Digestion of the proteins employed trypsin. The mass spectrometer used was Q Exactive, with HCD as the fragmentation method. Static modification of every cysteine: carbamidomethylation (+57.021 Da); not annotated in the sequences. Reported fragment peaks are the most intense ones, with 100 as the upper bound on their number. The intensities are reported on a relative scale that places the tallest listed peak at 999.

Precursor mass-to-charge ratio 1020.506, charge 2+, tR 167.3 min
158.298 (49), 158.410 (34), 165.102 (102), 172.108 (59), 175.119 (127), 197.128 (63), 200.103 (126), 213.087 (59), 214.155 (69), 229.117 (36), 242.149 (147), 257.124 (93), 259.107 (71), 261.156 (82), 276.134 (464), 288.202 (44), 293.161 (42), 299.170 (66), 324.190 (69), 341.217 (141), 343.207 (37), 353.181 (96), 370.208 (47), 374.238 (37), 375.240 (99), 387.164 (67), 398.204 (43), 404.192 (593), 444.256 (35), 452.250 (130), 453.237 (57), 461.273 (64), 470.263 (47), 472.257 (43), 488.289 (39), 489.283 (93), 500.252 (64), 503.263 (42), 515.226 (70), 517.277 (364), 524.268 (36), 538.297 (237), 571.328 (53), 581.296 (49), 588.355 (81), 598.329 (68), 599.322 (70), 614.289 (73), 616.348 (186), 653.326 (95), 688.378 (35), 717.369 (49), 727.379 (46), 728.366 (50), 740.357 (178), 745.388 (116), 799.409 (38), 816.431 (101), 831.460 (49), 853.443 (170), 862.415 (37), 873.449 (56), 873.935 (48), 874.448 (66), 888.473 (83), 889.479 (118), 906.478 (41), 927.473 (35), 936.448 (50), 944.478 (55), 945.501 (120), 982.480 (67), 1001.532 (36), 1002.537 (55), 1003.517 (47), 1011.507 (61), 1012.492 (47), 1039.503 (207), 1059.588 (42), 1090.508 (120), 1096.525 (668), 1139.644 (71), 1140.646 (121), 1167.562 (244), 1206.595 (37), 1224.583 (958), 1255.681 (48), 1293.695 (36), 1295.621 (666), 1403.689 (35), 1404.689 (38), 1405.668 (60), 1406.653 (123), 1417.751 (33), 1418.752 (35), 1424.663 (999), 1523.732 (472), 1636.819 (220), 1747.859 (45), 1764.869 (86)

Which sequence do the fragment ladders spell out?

For precursor m/z 1020.506 and charge 2+: neutral mass 2038.997 Da.

The y ions, taken from the C-terminus, build up from water plus a proton (19.018):
y1 175.119: +156.101 = R
y2 288.202: +113.083 = L/I
y4 538.297: +250.095 = possibly S + Y
y5 653.326: +115.029 = D
y6 740.357: +87.031 = S
y7 853.443: +113.086 = L/I
y8 982.480: +129.037 = E
y9 1039.503: +57.023 = G
y10 1096.525: +57.022 = G
y11 1167.562: +71.037 = A
y12 1224.583: +57.021 = G
y13 1295.621: +71.038 = A
y14 1424.663: +129.042 = E
y15 1523.732: +99.069 = V
y16 1636.819: +113.087 = L/I
y17 1764.869: +128.050 = Q
Intact peptide (MH+) less the final y ion: 275.14 = possibly F + Q, or K + M(+15.99)

We read the b series from the N-terminus, starting from a proton (1.007):
b2 276.134: +275.127 = possibly F + Q, or K + M(+15.99)
b3 404.192: +128.058 = Q
b4 517.277: +113.085 = L/I
b5 616.348: +99.071 = V
b6 745.388: +129.040 = E
b7 816.431: +71.043 = A
b8 873.449: +57.018 = G
b9 944.478: +71.029 = A

So far the sequence reads [275.127 Da]QLVEAGAGGELSD[250.095 Da]LR, with masses in place of the unread parts. Any L could be I.

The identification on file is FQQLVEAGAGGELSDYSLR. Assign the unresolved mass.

275.127 Da is FQ, whose residues add up to 275.127.
250.095 Da is YS, whose residues add up to 250.095.
Calculated mass 2038.996 Da; observed 2038.997 Da.

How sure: 0.99
Assignments:
- 175.119: y1+
- 288.202: y2+
- 538.297: y4+
- 653.326: y5+
- 740.357: y6+
- 853.443: y7+
- 982.480: y8+
- 1039.503: y9+
- 1096.525: y10+
- 1167.562: y11+
- 1224.583: y12+
- 1295.621: y13+
- 1424.663: y14+
- 1523.732: y15+
- 1636.819: y16+
- 1764.869: y17+
- 276.134: b2+
- 404.192: b3+
- 517.277: b4+
- 616.348: b5+
- 745.388: b6+
- 816.431: b7+
- 873.449: b8+
- 944.478: b9+
- 1406.653: y14-H2O+
- 1747.859: y17-NH3+
- 873.935: y17-H2O++
- 259.107: b2-NH3+
- 387.164: b3-NH3+
- 500.252: b4-NH3+
- 598.329: b5-H2O+
- 599.322: b5-NH3+
- 727.379: b6-H2O+
- 728.366: b6-NH3+
- 489.283: a4+
- 1011.507: precursor-H2O++
- 200.103: int. AGA
- 214.155: int. QL-CO
- 229.117: int. VE
- 242.149: int. QL
- 257.124: int. QQ
- 341.217: int. QLV
- 370.208: int. QQL
- 470.263: int. QLVE